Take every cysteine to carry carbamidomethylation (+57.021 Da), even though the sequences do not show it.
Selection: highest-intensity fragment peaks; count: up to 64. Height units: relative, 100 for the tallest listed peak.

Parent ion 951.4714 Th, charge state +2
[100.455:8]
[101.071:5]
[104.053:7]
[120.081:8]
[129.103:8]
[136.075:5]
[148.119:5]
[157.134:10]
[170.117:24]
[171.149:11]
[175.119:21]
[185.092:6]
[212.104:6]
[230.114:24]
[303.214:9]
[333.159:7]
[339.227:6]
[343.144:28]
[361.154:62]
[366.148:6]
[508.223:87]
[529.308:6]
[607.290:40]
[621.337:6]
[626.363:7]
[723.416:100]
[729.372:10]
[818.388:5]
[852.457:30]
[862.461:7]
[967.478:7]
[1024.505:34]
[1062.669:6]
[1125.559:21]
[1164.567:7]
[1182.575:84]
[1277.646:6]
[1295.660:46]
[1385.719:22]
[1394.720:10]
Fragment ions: imm(M) at 104.053; imm(F) at 120.081; y1 at 175.119; b2-H2O at 212.104; b2 at 230.114; y2 at 303.214; a3 at 333.159; b3-H2O at 343.144; b3 at 361.154; int(SMF) at 366.148; b4 at 508.223; y4 at 529.308; b5 at 607.290; y5 at 626.363; y6 at 723.416; y7 at 852.457; y8 at 967.478; y9 at 1024.505; y10 at 1125.559; y11-H2O at 1164.567; y11 at 1182.575; y12-H2O at 1277.646; y12 at 1295.660; y13 at 1394.720
Interpretation: [Carbamyl]-VSMFVLGTGDEPPPEKR, probability 90%
Formula: C83H132N22O27S; Calculated monoisotopic mass: 1900.9353 Da; Precursor error: -3.7 ppm; Share of listed intensity explained: 82%

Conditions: This one is from Mus musculus. The sample: strain: NIH3T3; material: cell lysate; extract: biotinylated 20(S)-hydroxycholesterol probe pulldown. Proteolytic enzyme: trypsin. Peptides were fragmented with HCD.